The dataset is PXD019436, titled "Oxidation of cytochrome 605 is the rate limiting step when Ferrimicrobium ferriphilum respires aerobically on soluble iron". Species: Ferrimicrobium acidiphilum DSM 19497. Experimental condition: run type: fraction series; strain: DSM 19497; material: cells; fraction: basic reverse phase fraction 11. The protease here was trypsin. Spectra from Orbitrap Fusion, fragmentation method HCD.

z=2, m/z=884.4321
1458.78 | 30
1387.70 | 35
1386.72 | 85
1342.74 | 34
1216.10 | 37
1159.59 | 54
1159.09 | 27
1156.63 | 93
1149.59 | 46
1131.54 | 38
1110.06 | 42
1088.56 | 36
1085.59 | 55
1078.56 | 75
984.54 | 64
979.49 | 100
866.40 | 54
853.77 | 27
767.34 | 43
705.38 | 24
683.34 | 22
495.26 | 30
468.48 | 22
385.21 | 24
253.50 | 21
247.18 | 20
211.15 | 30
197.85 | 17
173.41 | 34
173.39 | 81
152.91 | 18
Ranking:
  IGGDEFAVLVTGMDSTR (fairly high)
Mods: none
Molecular formula: C75H122N20O27S
Calculated monoisotopic mass: 1766.8509 Da
Mass error: -0.7 ppm
Matched intensity: 28%
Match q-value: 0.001
Taxon: Ferrimicrobium acidiphilum
Precursor neutral mass: 1766.850 Da
Residues the ladder does not order: I1-F6, T11-G12, M13-R17
Fragment assignments: 767.34 is y7, 866.40 is y8, 979.49 is y9, 1078.56 is y10, 1149.59 is y11, 1159.59 is b12